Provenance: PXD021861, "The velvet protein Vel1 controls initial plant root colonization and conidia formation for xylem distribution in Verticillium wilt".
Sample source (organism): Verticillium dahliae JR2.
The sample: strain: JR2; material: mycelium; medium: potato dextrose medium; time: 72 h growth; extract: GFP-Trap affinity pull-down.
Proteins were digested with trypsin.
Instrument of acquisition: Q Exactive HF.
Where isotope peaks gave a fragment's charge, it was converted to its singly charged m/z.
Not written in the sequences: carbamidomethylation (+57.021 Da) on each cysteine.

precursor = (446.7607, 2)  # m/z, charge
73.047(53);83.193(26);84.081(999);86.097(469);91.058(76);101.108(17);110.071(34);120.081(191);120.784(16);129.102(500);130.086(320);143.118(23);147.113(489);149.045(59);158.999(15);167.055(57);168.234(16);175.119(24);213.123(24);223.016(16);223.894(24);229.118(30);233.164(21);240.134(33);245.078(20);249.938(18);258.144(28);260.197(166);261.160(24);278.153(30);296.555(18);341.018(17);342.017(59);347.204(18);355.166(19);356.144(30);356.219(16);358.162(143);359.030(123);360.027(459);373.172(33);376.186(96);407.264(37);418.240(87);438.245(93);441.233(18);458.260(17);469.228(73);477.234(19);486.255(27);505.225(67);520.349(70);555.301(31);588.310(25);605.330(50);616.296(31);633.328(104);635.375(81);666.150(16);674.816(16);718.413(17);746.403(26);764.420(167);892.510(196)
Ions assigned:
84.08 imm K-17
129.10 y1-18
147.11 y1
86.10 imm L/I
130.09 y1-17
892.51 precursor
120.08 imm F
764.42 y6
260.20 y2
358.16 internal-EDL
633.33 b5
376.19 internal-DLF
438.25 precursor-17(2+)
635.38 y5
469.23 b4-17
520.35 y4
505.23 internal-EDLF
605.33 a5
407.26 y3
373.17 b3
240.13 b2-18
616.30 b5-17
229.12 internal-DL
356.14 b3-17
258.14 b2
486.26 b4
746.40 b6
261.16 internal-LF
233.16 internal-LF-28
245.08 internal-ED
355.17 b3-18
101.11 a1
718.41 a6
458.26 a4
Sequence: KEDLFIK
Conf.: 0.99
Runners-up: -
Chemical formula: C42H69N9O12 | Monoisotopic mass: 891.5066 Da | Mass error: +0.3 ppm | Backbone bonds with an ion: 6 of 6 | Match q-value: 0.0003 | Protein: Elongation factor 2 (BJF96_g2398, A0A2J8CTE7) | Residues: 424-430 | Species: Verticillium dahliae | Measured neutral mass: 891.507 Da | Residues the ladder does not order: none